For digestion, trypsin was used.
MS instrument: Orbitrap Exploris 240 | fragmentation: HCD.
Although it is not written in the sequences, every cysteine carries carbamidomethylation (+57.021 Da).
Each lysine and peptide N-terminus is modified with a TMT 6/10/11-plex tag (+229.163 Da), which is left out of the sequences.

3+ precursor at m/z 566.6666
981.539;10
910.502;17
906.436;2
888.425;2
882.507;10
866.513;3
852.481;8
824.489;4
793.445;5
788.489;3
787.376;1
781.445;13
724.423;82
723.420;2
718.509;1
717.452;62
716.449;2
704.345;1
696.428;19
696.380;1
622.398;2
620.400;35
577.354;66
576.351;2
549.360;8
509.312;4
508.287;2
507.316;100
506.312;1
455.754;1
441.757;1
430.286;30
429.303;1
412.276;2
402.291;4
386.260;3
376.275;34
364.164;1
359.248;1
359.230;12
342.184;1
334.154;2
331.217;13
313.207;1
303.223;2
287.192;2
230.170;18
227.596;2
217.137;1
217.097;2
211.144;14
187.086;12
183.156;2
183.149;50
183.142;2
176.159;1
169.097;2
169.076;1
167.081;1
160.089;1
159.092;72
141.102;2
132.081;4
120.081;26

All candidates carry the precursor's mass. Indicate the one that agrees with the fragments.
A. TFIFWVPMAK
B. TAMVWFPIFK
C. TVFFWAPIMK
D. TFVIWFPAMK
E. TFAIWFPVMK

C, sequence TVFFWAPIMK.

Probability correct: 0.99
Peaks accounted for: 507.316 y2; 724.423 b4; 159.092 imm(W); 577.354 b3; 717.452 y4; 183.149 int PI-CO; 620.400 y3; 376.275 y1; 430.286 b2; 120.081 imm(F); 696.428 a4; 230.170 tag ion; 910.502 b5; 211.144 int PI; 331.217 b1; 359.230 y4 2+; 981.539 b6; 882.507 a5; 549.360 a3; 402.291 a2; 788.489 y5; 141.102 int AP-CO; 303.223 a1; 169.097 int AP; 412.276 b2-H2O; 334.154 int FW; 359.248 y1-NH3; 342.184 int PIM